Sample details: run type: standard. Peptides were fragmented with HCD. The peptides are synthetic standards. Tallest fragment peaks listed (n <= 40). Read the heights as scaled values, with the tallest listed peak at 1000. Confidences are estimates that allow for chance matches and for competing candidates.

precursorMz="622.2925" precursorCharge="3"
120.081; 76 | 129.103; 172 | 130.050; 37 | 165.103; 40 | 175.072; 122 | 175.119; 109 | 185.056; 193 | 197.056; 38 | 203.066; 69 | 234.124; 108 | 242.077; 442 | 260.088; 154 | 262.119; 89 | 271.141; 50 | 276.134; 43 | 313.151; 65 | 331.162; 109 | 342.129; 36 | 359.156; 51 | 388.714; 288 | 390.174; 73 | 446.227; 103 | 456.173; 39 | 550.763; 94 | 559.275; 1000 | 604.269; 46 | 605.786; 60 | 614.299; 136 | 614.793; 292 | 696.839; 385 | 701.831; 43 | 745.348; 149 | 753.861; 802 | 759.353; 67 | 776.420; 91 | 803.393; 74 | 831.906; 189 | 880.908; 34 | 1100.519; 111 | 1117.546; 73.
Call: DSGVNFQPEDTC(cam)ARLR [near certain]
Mods: carbamidomethylation on C12; Elemental formula: C76H121N25O28S; Calculated mass: 1863.8534 Da; Precursor mass error: +1.2 ppm; Matched intensity: 90%; Bonds covered: 8 of 15; Residues the ladder does not order: D1-S2, F6-Q7, P8-E9, T11-L15
Fragment assignments:
| m/z | ion |
|---|---|
| 120.08 | immonium F |
| 175.07 | a2 |
| 175.12 | y1 |
| 185.06 | b2-H2O |
| 203.07 | b2 |
| 234.12 | int NF-CO |
| 242.08 | b3-H2O |
| 260.09 | b3 |
| 262.12 | int NF |
| 271.14 | int GVN |
| 276.13 | int FQ |
| 331.16 | a4 |
| 342.13 | int PED |
| 359.16 | b4 |
| 388.71 | y6++ |
| 390.17 | int NFQ |
| 446.23 | y7++ |
| 456.17 | b5-NH3 |
| 550.76 | y9-NH3++ |
| 559.28 | y9++ |
| 614.30 | y10-H2O++ |
| 614.79 | y10-NH3++ |
| 696.84 | y11++ |
| 745.35 | y12-NH3++ |
| 753.86 | y12++ |
| 776.42 | y6 |
| 803.39 | y13++ |
| 831.91 | y14++ |
| 1100.52 | y9-NH3 |
| 1117.55 | y9 |